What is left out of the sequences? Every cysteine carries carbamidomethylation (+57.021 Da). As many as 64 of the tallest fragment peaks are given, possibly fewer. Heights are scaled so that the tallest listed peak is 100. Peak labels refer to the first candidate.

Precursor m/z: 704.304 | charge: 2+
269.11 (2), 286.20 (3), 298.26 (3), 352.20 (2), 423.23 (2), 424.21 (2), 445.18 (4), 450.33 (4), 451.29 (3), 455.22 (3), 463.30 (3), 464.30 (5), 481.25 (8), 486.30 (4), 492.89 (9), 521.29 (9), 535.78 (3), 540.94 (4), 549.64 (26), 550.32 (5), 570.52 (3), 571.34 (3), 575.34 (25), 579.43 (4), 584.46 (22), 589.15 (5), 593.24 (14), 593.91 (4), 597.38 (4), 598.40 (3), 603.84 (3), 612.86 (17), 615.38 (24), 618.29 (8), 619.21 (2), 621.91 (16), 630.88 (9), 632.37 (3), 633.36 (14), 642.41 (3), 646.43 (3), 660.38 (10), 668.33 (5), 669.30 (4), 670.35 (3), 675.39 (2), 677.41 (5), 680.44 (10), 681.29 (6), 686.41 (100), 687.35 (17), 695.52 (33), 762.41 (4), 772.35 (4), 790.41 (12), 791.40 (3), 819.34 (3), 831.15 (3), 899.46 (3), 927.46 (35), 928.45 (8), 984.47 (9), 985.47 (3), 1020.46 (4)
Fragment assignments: 424.21: y5, 481.25: y6 +G, 618.29: y7 +H, 819.34: y10 +GGS, 1020.46: y13 +GGS, 445.18: b5, 646.43: b8 +GSG, 790.41: b10 +GS, 927.46: b11 +H, 984.47: b12 +G, 492.89: b12²⁺, 521.29: b13²⁺ +G, 593.24: b15²⁺ +GS, 621.91: b16²⁺ +G, 463.30: y6-H2O, 686.41: b9-NH3, 772.35: b10-H2O, 675.39: a9, 899.46: a11, 695.52: parent-H2O²⁺, 619.21: y7 M+1, 791.40: b10 M+1, 928.45: b11 M+1, 985.47: b12 M+1
Proposed peptide: SGSRGGSGGSHGGGSGF, probability 99%
Modifications: none
Molecular formula: C54H82N22O23
Monoisotopic mass: 1406.5923 Da
Share of listed intensity explained: 52%
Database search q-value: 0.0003
Source protein: Keratin, type I cytoskeletal 9 (KRT9, P35527)
Protein positions: 576-592
Protein's organism: Homo sapiens
Residues the ladder does not order: S1-R4, G6-S7, G9-S10, G14-S15

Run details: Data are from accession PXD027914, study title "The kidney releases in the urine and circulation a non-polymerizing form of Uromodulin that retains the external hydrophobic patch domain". Origin (species): Homo sapiens. Recorded for this sample: method: Orbitrap Fusion Lumos, chymotrypsin digest, CID. Protease: chymotrypsin. Spectra were acquired by CID fragmentation. Expect fragment mass errors of up to 0.5 m/z.